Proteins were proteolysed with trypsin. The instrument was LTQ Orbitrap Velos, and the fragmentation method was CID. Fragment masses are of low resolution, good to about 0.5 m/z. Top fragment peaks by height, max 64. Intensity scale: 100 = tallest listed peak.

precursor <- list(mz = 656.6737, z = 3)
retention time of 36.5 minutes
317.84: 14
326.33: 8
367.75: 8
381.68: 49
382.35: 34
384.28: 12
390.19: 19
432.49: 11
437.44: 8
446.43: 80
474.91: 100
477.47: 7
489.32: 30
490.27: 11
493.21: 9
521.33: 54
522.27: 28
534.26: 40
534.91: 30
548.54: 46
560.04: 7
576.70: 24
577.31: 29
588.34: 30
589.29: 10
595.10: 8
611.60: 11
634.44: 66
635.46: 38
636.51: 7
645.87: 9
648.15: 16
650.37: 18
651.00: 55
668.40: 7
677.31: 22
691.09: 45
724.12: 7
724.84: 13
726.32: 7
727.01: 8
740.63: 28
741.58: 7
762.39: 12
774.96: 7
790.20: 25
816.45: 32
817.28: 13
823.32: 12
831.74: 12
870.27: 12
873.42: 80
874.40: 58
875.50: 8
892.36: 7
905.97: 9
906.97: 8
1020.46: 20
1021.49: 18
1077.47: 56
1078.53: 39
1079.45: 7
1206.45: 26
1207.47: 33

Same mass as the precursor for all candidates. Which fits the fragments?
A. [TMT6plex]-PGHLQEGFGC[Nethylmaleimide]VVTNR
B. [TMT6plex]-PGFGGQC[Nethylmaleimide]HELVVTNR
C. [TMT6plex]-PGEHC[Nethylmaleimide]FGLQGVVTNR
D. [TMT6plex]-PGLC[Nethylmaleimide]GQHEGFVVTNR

(A)
b and y ions with a match: 23 for A, 8 for B, 8 for C and 8 for D.

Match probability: 0.99
Marked peaks:
ion	m/z
b4++	317.84
b5++	381.68
b2	384.28
y3	390.19
y7++	437.44
b6++	446.43
b7++	474.91
y4	489.32
y4 iso1	490.27
b3	521.33
b8++	548.54
b9++	576.70
y5	588.34
y5 iso1	589.29
b4	634.44
precursor-H2O+++	651.00
b10++	691.09
y12++	724.84
b11++	740.63
b5	762.39
b12++	790.20
y6	816.45
y6 iso1	817.28
y7	873.42
y8	1020.46
y9	1077.47
y9 iso1	1078.53
y10	1206.45